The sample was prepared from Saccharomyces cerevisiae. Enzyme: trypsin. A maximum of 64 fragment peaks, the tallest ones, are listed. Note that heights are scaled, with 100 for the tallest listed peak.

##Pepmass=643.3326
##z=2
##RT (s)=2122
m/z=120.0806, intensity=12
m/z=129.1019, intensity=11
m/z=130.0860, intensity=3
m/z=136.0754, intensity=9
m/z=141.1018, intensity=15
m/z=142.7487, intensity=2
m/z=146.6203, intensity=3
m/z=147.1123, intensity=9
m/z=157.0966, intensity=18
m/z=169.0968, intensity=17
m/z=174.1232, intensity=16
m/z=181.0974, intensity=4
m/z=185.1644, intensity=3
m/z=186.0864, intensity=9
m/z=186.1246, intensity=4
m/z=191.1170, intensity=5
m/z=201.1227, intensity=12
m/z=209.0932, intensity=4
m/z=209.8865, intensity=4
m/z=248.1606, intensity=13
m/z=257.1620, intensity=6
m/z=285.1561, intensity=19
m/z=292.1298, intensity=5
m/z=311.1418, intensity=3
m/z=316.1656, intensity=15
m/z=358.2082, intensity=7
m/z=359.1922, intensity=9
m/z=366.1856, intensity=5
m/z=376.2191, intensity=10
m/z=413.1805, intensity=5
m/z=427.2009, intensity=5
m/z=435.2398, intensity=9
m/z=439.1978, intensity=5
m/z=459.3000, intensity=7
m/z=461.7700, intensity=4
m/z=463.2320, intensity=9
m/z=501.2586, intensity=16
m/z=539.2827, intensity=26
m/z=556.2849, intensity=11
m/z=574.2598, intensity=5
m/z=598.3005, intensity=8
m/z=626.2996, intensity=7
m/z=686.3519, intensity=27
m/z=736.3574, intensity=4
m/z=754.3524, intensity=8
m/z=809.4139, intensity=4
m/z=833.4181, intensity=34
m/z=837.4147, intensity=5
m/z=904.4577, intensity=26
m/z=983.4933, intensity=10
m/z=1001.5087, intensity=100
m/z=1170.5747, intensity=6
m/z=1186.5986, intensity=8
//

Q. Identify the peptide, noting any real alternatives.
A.
  VGQPAFFYQTK: 0.99

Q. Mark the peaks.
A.
120.0806: imm F
129.1019: a(2)
130.0860: y(1)-NH3
136.0754: imm Y
141.1018: internal PA-CO
147.1123: y(1)
157.0966: b(2)
169.0968: internal PA
186.0864: internal GQ
248.1606: y(2)
257.1620: a(3)
285.1561: b(3)
292.1298: internal YQ
311.1418: internal FY
316.1656: internal PAF
358.2082: y(3)-H2O
359.1922: y(3)-NH3
376.2191: y(3)
435.2398: b(5)-H2O
439.1978: internal FYQ
463.2320: internal PAFF
501.2586: y(8)^2
539.2827: y(4)
556.2849: y(9)-H2O^2
626.2996: internal PAFFY
686.3519: y(5)
754.3524: internal PAFFYQ
833.4181: y(6)
904.4577: y(7)
983.4933: y(8)-H2O
1001.5087: y(8)
1186.5986: y(10)

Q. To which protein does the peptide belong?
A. Very-long-chain (3R)-3-hydroxyacyl-CoA dehydratase PHS1 (PHS1, P40857), residues 37 to 47.

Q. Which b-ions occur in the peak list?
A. b2 and b3.